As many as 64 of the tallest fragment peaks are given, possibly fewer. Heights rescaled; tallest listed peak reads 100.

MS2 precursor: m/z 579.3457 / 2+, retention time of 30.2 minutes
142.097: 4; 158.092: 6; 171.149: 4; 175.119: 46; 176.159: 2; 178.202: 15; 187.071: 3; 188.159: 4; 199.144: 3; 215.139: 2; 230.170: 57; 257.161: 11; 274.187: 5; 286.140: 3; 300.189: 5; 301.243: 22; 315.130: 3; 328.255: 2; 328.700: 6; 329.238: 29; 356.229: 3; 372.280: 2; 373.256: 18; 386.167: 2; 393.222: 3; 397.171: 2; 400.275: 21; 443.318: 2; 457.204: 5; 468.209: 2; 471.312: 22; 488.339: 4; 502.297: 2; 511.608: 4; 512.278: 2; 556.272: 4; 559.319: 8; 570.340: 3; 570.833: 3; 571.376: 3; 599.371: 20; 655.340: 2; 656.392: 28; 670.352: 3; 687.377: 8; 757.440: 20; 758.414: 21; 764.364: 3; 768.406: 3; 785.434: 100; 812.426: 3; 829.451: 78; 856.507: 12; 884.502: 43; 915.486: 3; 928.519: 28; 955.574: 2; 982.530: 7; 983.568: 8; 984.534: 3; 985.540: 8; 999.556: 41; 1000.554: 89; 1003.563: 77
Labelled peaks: 175.119 -> y1, 274.187 -> y2, 373.256 -> y3, 502.297 -> y4, 559.319 -> y5, 687.377 -> y6, 758.414 -> y7, 829.451 -> y8, 329.238 -> b1, 400.275 -> b2, 471.312 -> b3, 599.371 -> b4, 656.392 -> b5, 785.434 -> b6, 884.502 -> b7, 983.568 -> b8, 158.092 -> y1-NH3, 257.161 -> y2-NH3, 356.229 -> y3-NH3, 670.352 -> y6-NH3, 812.426 -> y8-NH3, 768.406 -> b6-NH3, 301.243 -> a1, 372.280 -> a2, 443.318 -> a3, 571.376 -> a4, 757.440 -> a6, 856.507 -> a7, 955.574 -> a8, 570.340 -> precursor-H2O++, 570.833 -> precursor-NH3++, 171.149 -> internal VV-CO, 187.071 -> internal GE, 199.144 -> internal VV, 286.140 -> internal GEV, 315.130 -> internal QGE, 386.167 -> internal AQGE, 230.170 -> whole tag
Best candidate: [TMT6plex]-VAAQGEVVR (99%)
Mods: a TMT 6/10/11-plex tag on the N-terminus
Theoretical neutral mass: 1156.6767 Da
Backbone bonds with an ion: 8 of 8
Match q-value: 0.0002
Source protein: Bifunctional glutamate/proline--tRNA ligase (Eprs1, Q8CGC7)
Protein positions: 830-838
Neutral mass: 1156.677 Da
Order not fixed by the main ion series: none

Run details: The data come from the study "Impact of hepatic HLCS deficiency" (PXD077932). The sample was obtained from Mus musculus. Sample details: run type: fraction series; material: liver; genotype: Hlcs floxed; time: 24 h fasted; tmt mix: eGFP-injected control and iCre-injected Hlcs liver knockout; fraction: 24. Proteolytic enzyme: trypsin. Fragmentation: HCD; instrument: Orbitrap Fusion Lumos.